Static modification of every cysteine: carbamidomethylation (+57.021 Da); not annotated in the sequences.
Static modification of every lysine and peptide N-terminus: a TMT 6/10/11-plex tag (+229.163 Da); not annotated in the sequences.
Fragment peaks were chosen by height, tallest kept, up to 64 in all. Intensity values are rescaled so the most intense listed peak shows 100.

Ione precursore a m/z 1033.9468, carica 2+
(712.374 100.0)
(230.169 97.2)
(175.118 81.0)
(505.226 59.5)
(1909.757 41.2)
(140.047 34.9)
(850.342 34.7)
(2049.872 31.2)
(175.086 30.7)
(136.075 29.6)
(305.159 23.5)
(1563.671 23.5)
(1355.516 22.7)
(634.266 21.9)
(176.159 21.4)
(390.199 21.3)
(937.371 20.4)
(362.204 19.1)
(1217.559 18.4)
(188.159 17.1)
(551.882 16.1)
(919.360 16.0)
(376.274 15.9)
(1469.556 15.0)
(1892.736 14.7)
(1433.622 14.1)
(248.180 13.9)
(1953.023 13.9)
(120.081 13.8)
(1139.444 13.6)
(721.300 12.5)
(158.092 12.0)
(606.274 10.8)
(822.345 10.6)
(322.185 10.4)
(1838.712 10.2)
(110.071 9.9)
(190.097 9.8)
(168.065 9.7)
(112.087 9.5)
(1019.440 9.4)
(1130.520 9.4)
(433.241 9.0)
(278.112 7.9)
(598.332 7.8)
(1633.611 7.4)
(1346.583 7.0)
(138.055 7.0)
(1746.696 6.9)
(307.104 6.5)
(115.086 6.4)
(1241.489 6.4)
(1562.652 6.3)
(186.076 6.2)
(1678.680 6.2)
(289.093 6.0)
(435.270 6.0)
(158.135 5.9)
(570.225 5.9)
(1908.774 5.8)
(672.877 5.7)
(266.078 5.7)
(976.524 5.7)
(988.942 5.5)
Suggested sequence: CDESESW[Oxidation]TDNYIFR
ID confidence: highly likely, 90%
Modifications: oxidation on W7
Molecular formula: C86[13C]4H128N21[15N]O32S
Mass error: -4.8 ppm
Backbone bonds with an ion: 12 of 13
Source protein: Uncharacterized protein (NEMVEDRAFT_v1g214879, A7SNB0)
Observed mass: 2065.879 Da
Annotation:
y5 712.374
cleaved tag 230.169
y1 175.118
b2 505.226
b5 850.342
Y immonium 136.075
y2-NH3 305.159
b9 1355.516
b3 634.266
b1 390.199
b6 937.371
a1 362.204
y9 1217.559
b6-H2O 919.360
b10 1469.556
y11 1433.622
F immonium 120.081
b7 1139.444
b4 721.300
y1-NH3 158.092
a3 606.274
a5 822.345
y2 322.185
R-NH3 immonium 112.087
y8 1130.520
int NY 278.112
y4 598.332
y10 1346.583
y12 1562.652
y3 435.270

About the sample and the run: The analysed material came from Nematostella vectensis. Peptides were produced with trypsin as the protease. Acquired on Q Exactive.